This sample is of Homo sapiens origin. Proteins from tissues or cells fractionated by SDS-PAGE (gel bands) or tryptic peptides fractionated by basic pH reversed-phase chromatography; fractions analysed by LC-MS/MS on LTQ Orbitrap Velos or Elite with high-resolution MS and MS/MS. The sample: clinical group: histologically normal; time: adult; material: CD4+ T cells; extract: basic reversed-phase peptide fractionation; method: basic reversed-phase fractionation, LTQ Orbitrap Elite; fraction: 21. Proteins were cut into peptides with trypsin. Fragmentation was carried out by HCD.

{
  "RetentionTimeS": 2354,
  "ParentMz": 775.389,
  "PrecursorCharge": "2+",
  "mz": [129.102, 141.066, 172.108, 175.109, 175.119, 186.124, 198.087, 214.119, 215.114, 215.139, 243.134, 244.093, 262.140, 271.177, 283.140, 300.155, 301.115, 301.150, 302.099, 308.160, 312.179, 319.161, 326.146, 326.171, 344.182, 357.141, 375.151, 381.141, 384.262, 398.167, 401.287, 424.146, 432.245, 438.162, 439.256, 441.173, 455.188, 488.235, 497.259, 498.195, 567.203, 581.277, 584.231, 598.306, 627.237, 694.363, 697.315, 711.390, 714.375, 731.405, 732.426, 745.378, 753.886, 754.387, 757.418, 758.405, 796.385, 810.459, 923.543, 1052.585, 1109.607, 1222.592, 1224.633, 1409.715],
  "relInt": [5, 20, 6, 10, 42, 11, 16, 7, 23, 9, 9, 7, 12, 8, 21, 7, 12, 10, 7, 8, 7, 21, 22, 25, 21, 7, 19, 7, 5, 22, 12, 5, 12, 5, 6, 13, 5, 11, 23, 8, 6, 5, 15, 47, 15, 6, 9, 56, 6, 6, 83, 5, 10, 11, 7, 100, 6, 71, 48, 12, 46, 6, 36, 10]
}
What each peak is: 175.119 [y1], 312.179 [y2], 497.259 [y4], 598.306 [y5], 711.390 [y6], 810.459 [y7], 923.543 [y8], 1052.585 [y9], 1109.607 [y10], 1224.633 [y11], 1409.715 [y13], 141.066 [b1], 198.087 [b2], 326.146 [b3], 441.173 [b4], 498.195 [b5], 627.237 [b6], 581.277 [y5-NH3], 694.363 [y6-NH3], 424.146 [b4-NH3], 215.139 [internal IT], 243.134 [internal EI], 244.093 [internal QD], 300.155 [internal GEI], 301.115 [internal GQD], 302.099 [internal DGE]
Leading candidate: (carb)-PGQDGEIVITGQHR
Confidence in the match: near certain, 99%
Monoisotopic mass: 1548.7645 Da
Explained intensity: 49%
Cleavages seen: 12 of 13
From protein: Activating signal cointegrator 1 complex subunit 1 (ASCC1, Q8N9N2)
Residues: 125-138
Residues the ladder does not order: G11-Q12